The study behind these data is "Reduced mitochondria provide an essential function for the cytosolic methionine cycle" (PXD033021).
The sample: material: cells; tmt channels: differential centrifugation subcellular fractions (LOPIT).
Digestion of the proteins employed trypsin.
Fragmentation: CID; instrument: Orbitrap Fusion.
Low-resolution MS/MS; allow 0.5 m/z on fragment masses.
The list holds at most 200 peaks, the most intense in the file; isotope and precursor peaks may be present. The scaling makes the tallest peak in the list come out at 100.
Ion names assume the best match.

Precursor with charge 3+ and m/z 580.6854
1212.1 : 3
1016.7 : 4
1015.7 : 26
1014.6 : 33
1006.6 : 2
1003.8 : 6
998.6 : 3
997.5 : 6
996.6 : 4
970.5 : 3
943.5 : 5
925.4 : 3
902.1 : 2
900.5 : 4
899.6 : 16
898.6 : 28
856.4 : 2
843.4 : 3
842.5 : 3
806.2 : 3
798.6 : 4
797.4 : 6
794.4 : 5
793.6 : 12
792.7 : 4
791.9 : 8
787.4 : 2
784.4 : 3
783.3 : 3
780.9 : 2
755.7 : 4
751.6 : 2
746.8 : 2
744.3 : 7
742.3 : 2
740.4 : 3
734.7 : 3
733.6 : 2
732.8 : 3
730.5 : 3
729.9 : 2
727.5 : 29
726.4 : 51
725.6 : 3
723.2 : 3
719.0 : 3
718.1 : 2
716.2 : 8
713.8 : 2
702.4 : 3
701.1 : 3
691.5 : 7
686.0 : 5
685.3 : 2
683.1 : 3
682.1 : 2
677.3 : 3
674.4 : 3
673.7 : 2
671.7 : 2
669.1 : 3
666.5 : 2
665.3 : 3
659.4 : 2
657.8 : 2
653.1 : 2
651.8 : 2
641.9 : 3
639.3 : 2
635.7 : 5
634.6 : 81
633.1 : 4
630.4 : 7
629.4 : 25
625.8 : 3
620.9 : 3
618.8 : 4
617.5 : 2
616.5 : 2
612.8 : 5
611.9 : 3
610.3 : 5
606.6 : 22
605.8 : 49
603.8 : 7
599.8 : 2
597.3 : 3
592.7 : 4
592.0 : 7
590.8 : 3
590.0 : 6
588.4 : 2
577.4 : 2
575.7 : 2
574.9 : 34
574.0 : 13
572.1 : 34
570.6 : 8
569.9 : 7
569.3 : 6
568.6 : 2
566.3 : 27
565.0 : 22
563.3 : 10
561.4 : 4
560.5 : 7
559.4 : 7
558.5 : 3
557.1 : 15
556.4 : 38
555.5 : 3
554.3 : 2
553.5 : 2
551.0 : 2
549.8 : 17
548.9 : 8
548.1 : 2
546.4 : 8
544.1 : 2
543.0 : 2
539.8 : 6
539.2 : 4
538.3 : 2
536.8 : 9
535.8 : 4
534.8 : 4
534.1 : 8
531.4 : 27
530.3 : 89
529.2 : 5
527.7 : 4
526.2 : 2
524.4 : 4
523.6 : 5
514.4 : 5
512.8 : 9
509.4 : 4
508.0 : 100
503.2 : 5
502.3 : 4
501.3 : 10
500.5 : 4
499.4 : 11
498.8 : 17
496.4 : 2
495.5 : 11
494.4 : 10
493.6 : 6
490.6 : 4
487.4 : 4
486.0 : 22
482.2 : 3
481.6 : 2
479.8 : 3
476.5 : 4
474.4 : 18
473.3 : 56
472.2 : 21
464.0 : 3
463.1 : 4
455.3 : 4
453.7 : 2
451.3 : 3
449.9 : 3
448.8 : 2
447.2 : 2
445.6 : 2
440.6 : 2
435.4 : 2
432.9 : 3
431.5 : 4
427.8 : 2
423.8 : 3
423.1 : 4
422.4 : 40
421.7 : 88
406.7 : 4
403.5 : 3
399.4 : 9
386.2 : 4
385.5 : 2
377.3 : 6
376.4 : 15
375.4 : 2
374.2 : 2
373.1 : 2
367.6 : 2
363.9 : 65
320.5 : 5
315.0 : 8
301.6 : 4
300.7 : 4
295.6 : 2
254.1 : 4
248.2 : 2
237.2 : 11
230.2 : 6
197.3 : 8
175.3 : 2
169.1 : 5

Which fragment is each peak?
{"508.0": "b7++", "530.3": "y3", "421.7": "b5++", "634.6": "b10++", "363.9": "y5++", "473.3": "y2", "726.4": "y5", "605.8": "b9++", "556.4": "b8++", "574.9": "precursor-H2O+++", "1014.6": "b7", "898.6": "y7", "531.4": "y3 isotope", "1015.7": "b7 isotope", "629.4": "y4", "472.2": "b6++", "474.4": "y2 isotope", "899.6": "y7 isotope", "557.1": "y9++", "376.4": "y1", "237.2": "y2++", "399.4": "y6++", "630.4": "y4 isotope", "797.4": "y6", "943.5": "b6", "386.2": "b1", "842.5": "b5"}

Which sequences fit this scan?
[+229.1629]-RLEVDTAPVGPK[+229.1629] - 99%

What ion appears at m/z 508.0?
m/z 508.0 = b7++; the first 7 residues (RLEVDTA), charge 2+.

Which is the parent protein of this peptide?
Protein kinase domain-containing protein (PAPYR_4618, A0ABQ8UJD5), residues 3172 to 3183.

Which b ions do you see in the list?
b1, b5, b6, b7, b8, b9 and b10.